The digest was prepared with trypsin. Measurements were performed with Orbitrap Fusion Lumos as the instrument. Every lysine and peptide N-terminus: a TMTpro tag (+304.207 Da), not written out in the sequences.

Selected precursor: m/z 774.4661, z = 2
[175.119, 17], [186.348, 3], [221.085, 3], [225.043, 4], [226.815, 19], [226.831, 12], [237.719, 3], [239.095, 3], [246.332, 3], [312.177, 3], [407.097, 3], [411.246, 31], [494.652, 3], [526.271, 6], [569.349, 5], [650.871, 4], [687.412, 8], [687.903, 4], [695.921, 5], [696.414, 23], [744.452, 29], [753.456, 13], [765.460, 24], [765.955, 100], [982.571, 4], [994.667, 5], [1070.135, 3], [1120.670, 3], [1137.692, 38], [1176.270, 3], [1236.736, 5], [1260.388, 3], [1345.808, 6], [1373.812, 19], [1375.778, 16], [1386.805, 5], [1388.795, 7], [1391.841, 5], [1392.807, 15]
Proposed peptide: KREDVHR
Est. probability: 90%
Mods: only the fixed ones
Chemical formula: C54[13C]14H116N18[15N]4O18
Share of listed intensity explained: 57%
Measured neutral mass: 1546.918 Da
Order not fixed by the main ion series: K1-E3
Peak labels: 175.119 [y1] | 312.177 [y2] | 411.246 [y3] | 526.271 [y4] | 569.349 [b4++] | 687.412 [b6++] | 765.460 [p-H2O++] | 765.955 [p-NH3++] | 994.667 [a3] | 1120.670 [b4-NH3] | 1137.692 [b4] | 1236.736 [b5] | 1373.812 [b6]